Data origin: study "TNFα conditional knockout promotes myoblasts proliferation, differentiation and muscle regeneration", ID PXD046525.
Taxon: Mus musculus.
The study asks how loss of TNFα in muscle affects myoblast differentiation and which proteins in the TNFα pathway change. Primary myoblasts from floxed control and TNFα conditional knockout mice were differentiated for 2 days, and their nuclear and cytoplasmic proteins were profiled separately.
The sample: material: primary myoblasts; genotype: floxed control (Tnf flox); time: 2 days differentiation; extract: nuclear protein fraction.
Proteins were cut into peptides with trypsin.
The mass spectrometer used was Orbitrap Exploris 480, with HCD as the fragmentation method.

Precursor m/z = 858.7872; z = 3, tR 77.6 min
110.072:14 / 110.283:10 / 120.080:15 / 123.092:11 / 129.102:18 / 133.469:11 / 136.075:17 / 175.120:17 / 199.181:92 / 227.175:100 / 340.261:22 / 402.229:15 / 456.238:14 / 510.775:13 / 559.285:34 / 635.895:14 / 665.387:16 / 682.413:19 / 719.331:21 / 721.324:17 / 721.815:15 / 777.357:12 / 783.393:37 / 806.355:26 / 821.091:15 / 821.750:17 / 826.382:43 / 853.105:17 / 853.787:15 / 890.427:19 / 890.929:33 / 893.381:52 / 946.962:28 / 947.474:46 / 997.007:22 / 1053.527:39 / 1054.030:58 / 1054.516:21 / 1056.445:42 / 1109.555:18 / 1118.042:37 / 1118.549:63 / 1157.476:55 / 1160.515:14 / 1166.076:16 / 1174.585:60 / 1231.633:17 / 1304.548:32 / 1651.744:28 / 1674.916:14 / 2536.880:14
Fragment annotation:
175.120	y1 +R
559.285	y5
806.355	y7 +SC(+57.02)
893.381	y8 +S
1056.445	y9 +Y
1157.476	y10 +T
1304.548	y11 +F
721.324	y12 2+ +H
1651.744	y14 +PL
826.382	y14 2+
890.427	y15 2+ +K
946.962	y16 2+ +L
1053.527	y18 2+ +NV
1118.042	y19 2+ +E
1174.585	y20 2+ +L
783.393	y20 3+
821.091	y21 3+ +L
227.175	b2 +IL
340.261	b3 +L
682.413	b6 +ENV
635.895	b11 2+
1109.555	y19-NH3 2+
1166.076	y20-NH3 2+
665.387	b6-NH3
199.181	a2
853.105	parent-NH3 3+
110.072	H immonium
120.080	F immonium
136.075	Y immonium
890.929	y15 2+ iso1
1054.030	y18 2+ iso1
1118.549	y19 2+ iso1
Best candidate: ILLENVLKPLHFTYSSC(+57.02)PEASR
Estimated confidence: high, 99%
PTMs: carbamidomethylation on C17; Precursor mass error: +3.3 ppm; Matched intensity: 77%; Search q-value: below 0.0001; Protein: Ubiquitin-protein ligase E3C (Ube3c, Q80U95); Location: 236-257; Precursor neutral mass: 2573.340 Da